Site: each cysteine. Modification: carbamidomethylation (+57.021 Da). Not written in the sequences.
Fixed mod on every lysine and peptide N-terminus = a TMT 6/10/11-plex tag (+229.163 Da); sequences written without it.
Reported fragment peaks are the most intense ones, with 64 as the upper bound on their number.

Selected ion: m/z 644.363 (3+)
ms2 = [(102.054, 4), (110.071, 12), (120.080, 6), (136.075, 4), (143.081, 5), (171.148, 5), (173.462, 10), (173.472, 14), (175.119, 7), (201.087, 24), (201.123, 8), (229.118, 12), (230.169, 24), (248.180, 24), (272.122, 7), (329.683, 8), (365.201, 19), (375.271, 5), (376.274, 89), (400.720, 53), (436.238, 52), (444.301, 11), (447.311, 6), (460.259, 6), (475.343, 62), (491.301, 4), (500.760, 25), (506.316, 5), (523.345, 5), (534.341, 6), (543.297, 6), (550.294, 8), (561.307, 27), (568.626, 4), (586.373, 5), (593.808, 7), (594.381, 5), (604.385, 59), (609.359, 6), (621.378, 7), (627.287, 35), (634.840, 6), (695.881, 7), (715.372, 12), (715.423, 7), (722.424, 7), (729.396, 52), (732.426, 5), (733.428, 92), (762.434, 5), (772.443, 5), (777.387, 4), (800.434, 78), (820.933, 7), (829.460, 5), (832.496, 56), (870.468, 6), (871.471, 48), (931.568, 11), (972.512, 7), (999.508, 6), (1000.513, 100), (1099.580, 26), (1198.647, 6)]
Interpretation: TETPAAAEVVEEVK
Match confidence: firm
Modified residues: only the fixed ones
Monoisotopic mass: 1930.0665 Da
Share of listed intensity explained: 66%
Backbone bonds with an ion: 11 of 13
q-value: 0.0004
Taxon: Chaetomium thermophilum
Measured neutral mass: 1930.067 Da
Marked peaks:
1000.513 → b8
733.428 → y4
376.274 → y1
800.434 → b6
475.343 → y2
604.385 → y3
832.496 → y5
729.396 → b5
871.471 → b7
561.307 → b3
1099.580 → b9
230.169 → cleaved tag
201.087 → int. AE
229.118 → int. EV
931.568 → y6
201.123 → int. EV-28
715.423 → y4-18
972.512 → a8
272.122 → int. AAE
543.297 → b3-18
1198.647 → b10
460.259 → b2
586.373 → y3-18
143.081 → int. AA
772.443 → a6
102.054 → imm. E

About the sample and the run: This one is from Thermochaetoides thermophila. Sample details: strain: CGMCC 3.17990; material: mycelium; medium: CCM medium; time: 3 days growth; temperature: 30, 50 and 55 °C mixed in one TMT set; fraction: 2. Digestion of the proteins employed trypsin. Mass spectrometer Q Exactive Plus, fragmentation HCD.